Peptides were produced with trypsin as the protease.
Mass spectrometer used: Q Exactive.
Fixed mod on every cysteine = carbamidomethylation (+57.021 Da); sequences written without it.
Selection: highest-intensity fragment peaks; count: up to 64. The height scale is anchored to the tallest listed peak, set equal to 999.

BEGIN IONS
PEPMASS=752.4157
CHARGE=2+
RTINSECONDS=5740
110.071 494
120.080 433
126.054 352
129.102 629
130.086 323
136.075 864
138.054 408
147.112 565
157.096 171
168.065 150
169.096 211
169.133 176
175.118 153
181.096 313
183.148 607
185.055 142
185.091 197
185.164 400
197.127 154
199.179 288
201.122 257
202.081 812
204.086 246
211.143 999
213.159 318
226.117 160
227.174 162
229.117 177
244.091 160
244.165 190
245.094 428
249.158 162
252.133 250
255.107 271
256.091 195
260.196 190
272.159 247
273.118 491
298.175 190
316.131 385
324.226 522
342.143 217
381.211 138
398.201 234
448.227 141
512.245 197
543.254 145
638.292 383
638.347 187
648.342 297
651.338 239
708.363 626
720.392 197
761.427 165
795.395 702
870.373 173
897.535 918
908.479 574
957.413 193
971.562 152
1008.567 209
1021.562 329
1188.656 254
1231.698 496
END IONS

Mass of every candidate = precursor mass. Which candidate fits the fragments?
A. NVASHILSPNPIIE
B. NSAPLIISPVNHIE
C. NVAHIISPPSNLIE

NSAPLIISPVNHIE, labeled B. Totals of matched b and y ions: 0 for A, 9 for B and 0 for C.

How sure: 99%
Marked peaks: 110.071 -> imm(H) | 185.055 -> b2-NH3 | 202.081 -> b2 | 255.107 -> b3-H2O | 256.091 -> b3-NH3 | 273.118 -> b3 | 298.175 -> internal ISP | 324.226 -> internal PLI | 398.201 -> y3 | 448.227 -> internal PVNH | 512.245 -> y4 | 708.363 -> y6 | 795.395 -> y7 | 908.479 -> y8 | 1021.562 -> y9 | 1231.698 -> y11